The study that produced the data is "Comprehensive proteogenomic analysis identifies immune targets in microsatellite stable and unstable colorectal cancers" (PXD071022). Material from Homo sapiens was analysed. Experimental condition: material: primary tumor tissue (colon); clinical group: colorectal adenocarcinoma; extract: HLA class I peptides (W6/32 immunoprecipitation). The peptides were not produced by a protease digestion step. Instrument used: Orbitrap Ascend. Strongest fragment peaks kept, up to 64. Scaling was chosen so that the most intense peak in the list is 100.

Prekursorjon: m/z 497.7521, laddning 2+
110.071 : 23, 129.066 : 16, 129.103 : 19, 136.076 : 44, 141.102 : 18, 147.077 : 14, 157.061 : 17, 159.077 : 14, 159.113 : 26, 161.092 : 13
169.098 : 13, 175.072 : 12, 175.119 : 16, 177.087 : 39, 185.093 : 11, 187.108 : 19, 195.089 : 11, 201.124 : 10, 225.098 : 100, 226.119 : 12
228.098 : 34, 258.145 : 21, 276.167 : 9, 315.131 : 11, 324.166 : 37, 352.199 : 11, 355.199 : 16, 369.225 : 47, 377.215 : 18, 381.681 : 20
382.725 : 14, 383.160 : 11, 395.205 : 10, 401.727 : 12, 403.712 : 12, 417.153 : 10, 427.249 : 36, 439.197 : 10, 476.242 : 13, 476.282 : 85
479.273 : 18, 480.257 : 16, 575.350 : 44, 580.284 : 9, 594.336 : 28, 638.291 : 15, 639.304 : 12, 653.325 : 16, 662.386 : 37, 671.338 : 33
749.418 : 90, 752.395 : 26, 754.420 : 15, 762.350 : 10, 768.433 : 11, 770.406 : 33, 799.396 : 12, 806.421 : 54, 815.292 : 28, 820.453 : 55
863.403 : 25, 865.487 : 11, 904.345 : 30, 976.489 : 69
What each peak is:
y6 671.338
y7 770.406
b2 225.098
b3 324.166
b4 395.205
b7 762.350
b7(2+) 381.681
b8 863.403
y3-H2O 352.199
y6-H2O 653.325
y7-H2O 752.395
int ATEH 439.197
Imm-H 110.071
Suggested sequence: SHVATEHTL (0.99)
Theoretical neutral mass: 993.4880 Da
Error: +1.7 ppm
Matched intensity: 22%
Bonds covered: 5 of 8
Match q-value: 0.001
Order not shown by the fragments: S1-H2, T5-H7
Likely co-fragmented peptide: SSASSVTVTR, charge 2, m/z 497.76; its peaks: b2 175.072, y1 175.119, y2 276.167, y4 476.282, y5 575.350, y6 662.386, y7 749.418, y8 820.453